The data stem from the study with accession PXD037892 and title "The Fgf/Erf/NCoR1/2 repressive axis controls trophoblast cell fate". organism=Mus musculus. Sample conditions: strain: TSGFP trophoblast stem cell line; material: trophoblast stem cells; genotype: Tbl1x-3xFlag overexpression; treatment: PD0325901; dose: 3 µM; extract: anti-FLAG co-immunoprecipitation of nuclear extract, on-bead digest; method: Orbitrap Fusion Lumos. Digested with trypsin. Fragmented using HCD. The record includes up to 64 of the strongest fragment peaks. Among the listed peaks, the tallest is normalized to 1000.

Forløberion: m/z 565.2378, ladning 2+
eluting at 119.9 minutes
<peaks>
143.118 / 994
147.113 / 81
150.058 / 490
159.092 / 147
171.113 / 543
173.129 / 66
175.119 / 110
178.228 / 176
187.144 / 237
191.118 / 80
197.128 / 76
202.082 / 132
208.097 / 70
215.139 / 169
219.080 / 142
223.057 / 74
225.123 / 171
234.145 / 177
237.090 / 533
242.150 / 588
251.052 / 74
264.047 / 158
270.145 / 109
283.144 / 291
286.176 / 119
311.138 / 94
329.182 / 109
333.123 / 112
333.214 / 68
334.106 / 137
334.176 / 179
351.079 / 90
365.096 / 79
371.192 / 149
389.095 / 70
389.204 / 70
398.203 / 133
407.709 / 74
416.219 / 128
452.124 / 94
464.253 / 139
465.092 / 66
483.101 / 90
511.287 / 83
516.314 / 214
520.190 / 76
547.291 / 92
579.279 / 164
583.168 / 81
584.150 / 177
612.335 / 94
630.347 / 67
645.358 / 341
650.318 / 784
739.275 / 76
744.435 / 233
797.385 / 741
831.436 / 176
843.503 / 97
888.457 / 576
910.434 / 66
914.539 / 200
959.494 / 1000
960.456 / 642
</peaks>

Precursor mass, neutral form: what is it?
The value is 1128.461 Da, the product of (m/z − 1.00728) and 2.

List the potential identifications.
* LQSSLTC[Methylthio]NSM, probability 99%

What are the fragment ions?
150.058 is y(1) | 219.080 is y(2)-H2O | 225.123 is b(2)-NH3 | 237.090 is y(2) | 242.150 is b(2) | 329.182 is b(3) | 333.123 is y(3)-H2O | 334.106 is y(3)-NH3 | 351.079 is internal C[Methylthio]NS | 365.096 is internal TC[Methylthio]N | 389.204 is internal SSLT | 398.203 is b(4)-H2O | 416.219 is b(4) | 452.124 is internal TC[Methylthio]NS | 483.101 is y(4)-NH3 | 511.287 is b(5)-H2O | 583.168 is y(5)-H2O | 584.150 is y(5)-NH3 | 612.335 is b(6)-H2O | 630.347 is b(6)

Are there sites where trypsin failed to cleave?
There are none.

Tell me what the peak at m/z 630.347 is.
The peak at m/z 630.347 belongs to b(6), i.e. the first 6 residues (LQSSLT), charge 1+.

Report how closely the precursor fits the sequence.
Expected m/z 565.2380; deviation -0.3 ppm.

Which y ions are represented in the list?
y1 and y2.